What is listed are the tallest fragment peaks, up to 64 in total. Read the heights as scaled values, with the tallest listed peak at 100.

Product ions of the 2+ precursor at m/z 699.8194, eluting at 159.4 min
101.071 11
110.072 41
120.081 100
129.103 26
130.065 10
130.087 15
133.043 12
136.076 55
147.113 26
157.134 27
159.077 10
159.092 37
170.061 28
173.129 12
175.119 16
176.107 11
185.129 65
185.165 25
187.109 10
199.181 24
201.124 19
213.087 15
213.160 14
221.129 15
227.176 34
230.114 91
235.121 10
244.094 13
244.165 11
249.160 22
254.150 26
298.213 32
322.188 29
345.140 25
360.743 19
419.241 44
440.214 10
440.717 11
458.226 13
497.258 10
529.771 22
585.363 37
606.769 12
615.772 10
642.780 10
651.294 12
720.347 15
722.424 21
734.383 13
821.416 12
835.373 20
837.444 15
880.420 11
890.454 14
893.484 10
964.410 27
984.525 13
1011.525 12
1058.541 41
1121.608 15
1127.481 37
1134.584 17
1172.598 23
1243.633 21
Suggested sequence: ASIYEDWDPFR
How sure: 0.99
Not ruled out: n/a
Modifications: none; Calculated monoisotopic mass: 1397.6252 Da; Mass error: -0.7 ppm; Share of listed intensity explained: 29%; Cleavages seen: 8 of 10; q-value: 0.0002; Protein match: TIAM Rac1 associated GEF 1 (TIAM1, A0A8V0Y5Z4); Residues: 1344-1354; Neutral mass: 1397.624 Da; Order not fixed by the main ion series: A1-S2, W7-D8
Peak labels: 175.12 y(1), 322.19 y(2), 419.24 y(3), 720.35 y(5), 835.37 y(6), 964.41 y(7), 1127.48 y(8), 159.08 b(2), 254.15 b(3)-H2O, 244.17 a(3), 120.08 Imm-F, 136.08 Imm-Y, 159.09 Imm-W

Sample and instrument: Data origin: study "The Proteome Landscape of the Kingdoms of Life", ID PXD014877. Recorded for this sample: organism: Gallus gallus; fraction: high-pH fraction 7. Proteins were subjected to digestion with trypsin. Instrument: Q Exactive, HCD.